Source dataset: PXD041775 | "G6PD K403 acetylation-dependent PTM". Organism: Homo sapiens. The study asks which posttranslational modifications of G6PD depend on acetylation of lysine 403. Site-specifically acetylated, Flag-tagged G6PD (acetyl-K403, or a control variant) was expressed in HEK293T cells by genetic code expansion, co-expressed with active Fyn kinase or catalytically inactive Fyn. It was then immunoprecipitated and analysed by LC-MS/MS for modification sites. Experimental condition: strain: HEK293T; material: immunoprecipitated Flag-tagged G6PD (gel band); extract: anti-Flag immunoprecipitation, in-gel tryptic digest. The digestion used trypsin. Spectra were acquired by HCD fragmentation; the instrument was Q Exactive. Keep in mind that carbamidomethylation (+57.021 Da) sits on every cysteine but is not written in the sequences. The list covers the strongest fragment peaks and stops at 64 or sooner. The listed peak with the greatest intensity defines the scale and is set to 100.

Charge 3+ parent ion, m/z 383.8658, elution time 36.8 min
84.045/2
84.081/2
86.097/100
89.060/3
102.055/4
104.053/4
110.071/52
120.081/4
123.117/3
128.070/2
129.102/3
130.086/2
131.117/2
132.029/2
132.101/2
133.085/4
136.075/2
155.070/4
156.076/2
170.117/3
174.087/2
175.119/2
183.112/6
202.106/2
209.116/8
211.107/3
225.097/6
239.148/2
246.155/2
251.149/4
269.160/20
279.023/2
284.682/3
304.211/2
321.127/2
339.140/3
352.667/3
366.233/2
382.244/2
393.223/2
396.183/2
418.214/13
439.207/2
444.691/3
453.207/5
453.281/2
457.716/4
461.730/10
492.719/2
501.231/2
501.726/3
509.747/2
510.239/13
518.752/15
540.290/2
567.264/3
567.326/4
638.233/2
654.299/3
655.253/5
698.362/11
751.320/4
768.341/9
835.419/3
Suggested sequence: LNSHMNALHL [0.99]
Modifications: none; Monoisotopic mass: 1148.5761 Da; Mass error: -0.4 ppm; Intensity explained: 71%; Backbone bonds with an ion: 9 of 9; Protein: Glucose-6-phosphate 1-dehydrogenase (G6PD, P11413); Location: 121-130; Order taken from the database: none
Peak assignments: 86.097 (immonium L/I); 104.053 (immonium M); 110.071 (immonium H); 132.101 (y1); 211.107 (b2-NH3); 225.097 (int SH); 251.149 (y2-H2O); 269.160 (y2); 321.127 (int NSH-H2O); 339.140 (int NSH); 382.244 (y3); 418.214 (y7²⁺); 453.281 (y4); 461.730 (y8²⁺); 501.231 (b9-NH3²⁺); 509.747 (b9²⁺); 510.239 (y9-NH3²⁺); 518.752 (y9²⁺); 567.326 (y5); 698.362 (y6); 751.320 (b7-NH3); 768.341 (b7); 835.419 (y7)